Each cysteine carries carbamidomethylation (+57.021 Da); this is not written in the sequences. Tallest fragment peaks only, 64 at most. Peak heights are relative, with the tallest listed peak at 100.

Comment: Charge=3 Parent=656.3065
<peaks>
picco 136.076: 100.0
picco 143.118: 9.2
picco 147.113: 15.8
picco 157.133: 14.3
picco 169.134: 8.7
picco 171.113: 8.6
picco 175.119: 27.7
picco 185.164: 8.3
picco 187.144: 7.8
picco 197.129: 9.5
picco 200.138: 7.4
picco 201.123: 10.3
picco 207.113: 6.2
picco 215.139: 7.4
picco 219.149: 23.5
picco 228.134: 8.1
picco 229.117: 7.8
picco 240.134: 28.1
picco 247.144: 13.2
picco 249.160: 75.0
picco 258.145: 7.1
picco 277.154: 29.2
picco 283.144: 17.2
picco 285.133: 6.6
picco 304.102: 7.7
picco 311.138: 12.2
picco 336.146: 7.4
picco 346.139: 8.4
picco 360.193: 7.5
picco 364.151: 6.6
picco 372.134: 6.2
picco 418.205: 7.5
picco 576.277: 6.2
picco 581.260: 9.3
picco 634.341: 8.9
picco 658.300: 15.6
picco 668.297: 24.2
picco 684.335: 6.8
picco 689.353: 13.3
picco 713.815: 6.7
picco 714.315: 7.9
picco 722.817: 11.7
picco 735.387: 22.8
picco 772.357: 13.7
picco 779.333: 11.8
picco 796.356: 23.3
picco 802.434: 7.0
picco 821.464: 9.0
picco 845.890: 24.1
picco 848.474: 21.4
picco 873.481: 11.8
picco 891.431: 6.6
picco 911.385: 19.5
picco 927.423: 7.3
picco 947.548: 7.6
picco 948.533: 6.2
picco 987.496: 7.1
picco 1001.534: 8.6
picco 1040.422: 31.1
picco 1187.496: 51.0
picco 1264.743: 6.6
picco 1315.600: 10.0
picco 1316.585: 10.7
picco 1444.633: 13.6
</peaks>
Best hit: IYFVEKFEDQSYQDR [90%]
Calculated mass: 1965.9109 Da
Precursor mass error: -6.7 ppm
Neutral mass: 1965.898 Da
Assignments: 136.076 [imm(Y)]; 175.119 [y1]; 201.123 [int(VE-28)]; 219.149 [int(FV-28)]; 229.117 [int(VE)]; 240.134 [int(EK-18)]; 247.144 [int(FV)]; 249.160 [a2]; 258.145 [int(EK)]; 277.154 [b2]; 283.144 [int(YF-28)]; 311.138 [int(YF)]; 418.205 [y3]; 581.260 [y4]; 658.300 [y10(2+)]; 668.297 [y5]; 713.815 [y11-18(2+)]; 714.315 [y11-17(2+)]; 722.817 [y11(2+)]; 772.357 [y12(2+)]; 779.333 [y6-17]; 796.356 [y6]; 845.890 [y13(2+)]; 911.385 [y7]; 927.423 [y14(2+)]; 1040.422 [y8]; 1187.496 [y9]; 1315.600 [y10]; 1444.633 [y11]

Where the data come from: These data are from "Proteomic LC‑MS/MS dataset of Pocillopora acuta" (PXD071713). In terms of species, the sample is from Pocillopora acuta. Conditions of this sample: material: whole larvae (pool of 10); time: stage 4 settler. Digestion was done with trypsin. The mass spectrometer used was Q Exactive HF, with HCD as the fragmentation method.